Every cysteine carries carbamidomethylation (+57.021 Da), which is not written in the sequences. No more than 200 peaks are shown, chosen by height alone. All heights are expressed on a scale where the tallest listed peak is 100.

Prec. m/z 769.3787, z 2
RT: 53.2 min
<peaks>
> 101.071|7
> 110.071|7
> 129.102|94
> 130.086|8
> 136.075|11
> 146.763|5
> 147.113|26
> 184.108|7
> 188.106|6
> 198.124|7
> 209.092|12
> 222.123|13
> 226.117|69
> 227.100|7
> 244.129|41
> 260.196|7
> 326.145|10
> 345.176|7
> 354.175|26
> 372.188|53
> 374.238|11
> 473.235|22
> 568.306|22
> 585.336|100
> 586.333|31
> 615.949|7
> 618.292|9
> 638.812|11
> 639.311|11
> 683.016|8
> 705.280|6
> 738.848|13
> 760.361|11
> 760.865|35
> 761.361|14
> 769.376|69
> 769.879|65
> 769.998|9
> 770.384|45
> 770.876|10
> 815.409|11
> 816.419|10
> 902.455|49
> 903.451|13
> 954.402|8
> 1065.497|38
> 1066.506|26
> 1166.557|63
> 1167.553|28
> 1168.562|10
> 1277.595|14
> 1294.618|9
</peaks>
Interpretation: N[Deamidated]KQTYSTEPNNLK (prob. 0.99)
Chemical formula: C65H104N18O25; Theoretical neutral mass: 1536.7420 Da; Error: +0.5 ppm; Intensity explained: 82%; Bond coverage: 9 of 12; Protein: Large ribosomal subunit protein eL28 (RPL28, P46779); Residues: 21-33; Precursor neutral mass: 1536.743 Da; Order not shown by the fragments: N1-K2, T7-E8, P9-N10
Fragment ions:
* 101.071 = immonium Q
* 129.102 = y1-H2O
* 130.086 = y1-NH3
* 136.075 = immonium Y
* 147.113 = y1
* 226.117 = b2-H2O
* 227.100 = b2-NH3
* 244.129 = b2
* 260.196 = y2
* 326.145 = internal-PNN
* 354.175 = b3-H2O
* 372.188 = b3
* 374.238 = y3
* 473.235 = b4
* 568.306 = y5-NH3
* 585.336 = y5
* 618.292 = b5-H2O
* 638.812 = y11-H2O++
* 639.311 = y11-H2O++ iso1
* 760.361 = p-H2O++
* 760.865 = p-NH3++
* 761.361 = p-NH3++ iso1
* 769.376 = p++
* 769.879 = p++ iso1
* 770.384 = p++ iso2
* 815.409 = y7
* 816.419 = y7 iso1
* 902.455 = y8
* 903.451 = y8 iso1
* 1166.557 = y10
* 1167.553 = y10 iso1
* 1168.562 = y10 iso2
* 1277.595 = y11-NH3
* 1294.618 = y11

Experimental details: The specimen is from Homo sapiens. Recorded for this sample: strain: primary erythroid progenitor (CFU-E) cells; material: whole cell lysate; clinical group: healthy donor; treatment: unstimulated, growth factor deprived; method: label-free LC-MS/MS, Q Exactive. Digestion of the proteins employed trypsin. Precursors were fragmented using HCD.